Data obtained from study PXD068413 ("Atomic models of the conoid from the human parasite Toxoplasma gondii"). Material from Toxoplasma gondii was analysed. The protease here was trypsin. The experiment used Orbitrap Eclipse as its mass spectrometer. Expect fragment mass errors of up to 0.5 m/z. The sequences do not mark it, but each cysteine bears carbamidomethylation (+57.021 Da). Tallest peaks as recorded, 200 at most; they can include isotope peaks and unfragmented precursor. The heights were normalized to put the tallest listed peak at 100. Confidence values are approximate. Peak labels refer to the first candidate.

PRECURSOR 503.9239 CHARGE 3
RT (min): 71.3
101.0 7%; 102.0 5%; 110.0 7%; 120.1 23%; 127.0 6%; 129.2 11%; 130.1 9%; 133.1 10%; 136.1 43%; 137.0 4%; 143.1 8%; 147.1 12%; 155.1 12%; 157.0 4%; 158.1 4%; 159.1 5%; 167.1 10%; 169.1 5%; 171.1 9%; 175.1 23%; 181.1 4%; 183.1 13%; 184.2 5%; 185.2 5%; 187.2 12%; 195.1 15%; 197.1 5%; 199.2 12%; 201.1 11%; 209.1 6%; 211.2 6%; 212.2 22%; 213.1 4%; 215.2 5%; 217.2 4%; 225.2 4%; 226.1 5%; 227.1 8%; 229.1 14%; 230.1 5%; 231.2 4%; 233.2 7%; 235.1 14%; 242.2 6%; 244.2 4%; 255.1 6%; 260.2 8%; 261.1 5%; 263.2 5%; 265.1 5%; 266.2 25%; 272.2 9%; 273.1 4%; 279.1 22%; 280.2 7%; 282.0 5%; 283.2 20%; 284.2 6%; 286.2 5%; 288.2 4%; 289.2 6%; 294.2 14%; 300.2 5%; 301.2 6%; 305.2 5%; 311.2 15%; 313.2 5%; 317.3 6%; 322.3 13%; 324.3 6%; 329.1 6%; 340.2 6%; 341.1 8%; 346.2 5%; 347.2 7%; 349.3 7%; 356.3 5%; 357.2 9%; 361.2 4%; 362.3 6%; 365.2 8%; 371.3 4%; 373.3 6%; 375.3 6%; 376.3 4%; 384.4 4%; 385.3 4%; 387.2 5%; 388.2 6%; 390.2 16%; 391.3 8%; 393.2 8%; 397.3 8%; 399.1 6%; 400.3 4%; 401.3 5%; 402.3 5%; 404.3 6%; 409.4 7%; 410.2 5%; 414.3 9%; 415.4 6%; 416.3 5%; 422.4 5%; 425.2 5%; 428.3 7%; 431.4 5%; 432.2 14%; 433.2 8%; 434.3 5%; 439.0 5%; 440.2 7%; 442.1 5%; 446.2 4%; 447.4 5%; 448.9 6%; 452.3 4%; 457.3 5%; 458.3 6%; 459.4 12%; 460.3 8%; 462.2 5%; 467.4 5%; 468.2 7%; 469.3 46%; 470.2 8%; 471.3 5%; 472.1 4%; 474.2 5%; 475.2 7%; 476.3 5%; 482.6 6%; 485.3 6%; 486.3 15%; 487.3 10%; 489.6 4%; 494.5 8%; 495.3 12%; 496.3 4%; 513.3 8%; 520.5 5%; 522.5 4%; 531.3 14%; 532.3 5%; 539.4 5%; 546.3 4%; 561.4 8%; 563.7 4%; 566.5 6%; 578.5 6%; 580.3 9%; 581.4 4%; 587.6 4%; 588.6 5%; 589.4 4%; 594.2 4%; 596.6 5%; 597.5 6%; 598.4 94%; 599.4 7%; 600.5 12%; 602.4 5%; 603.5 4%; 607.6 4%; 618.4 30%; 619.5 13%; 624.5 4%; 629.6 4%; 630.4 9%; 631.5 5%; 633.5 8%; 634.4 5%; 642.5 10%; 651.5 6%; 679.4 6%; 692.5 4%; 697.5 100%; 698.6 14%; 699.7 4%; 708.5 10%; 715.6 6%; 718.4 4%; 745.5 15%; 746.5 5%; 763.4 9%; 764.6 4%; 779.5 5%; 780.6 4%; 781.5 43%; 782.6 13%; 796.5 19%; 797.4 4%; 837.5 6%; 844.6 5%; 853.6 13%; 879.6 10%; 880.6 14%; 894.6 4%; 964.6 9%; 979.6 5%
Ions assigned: 697.5 y13++ | 136.1 immonium Y | 781.5 y6 | 618.4 y5 | 175.1 y1 or a2 | 390.2 y3 | 531.3 b6 | 880.6 y7 | 432.2 b5 | 782.6 y6 isotope | 619.5 y5 isotope | 495.3 b10-H2O++ | 272.2 b3-H2O or y2-NH3 | 414.3 b5-H2O | 763.4 y6-H2O | 630.4 b7 | 365.2 b8++ | 532.3 b6 isotope | 979.6 y8 | 361.2 b4 | 764.6 y6-H2O isotope
Candidate peptides: {"DSSAAVVVYDITNR": "99%"}
Mods: none
Elemental formula: C64H104N18O24
Error: +1.8 ppm
Cleavages seen: 8 of 13
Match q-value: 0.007
Protein match: Rab6 (TGME49_310460, A0A125YYB7)
Residues: 83-96
Taxon: Toxoplasma gondii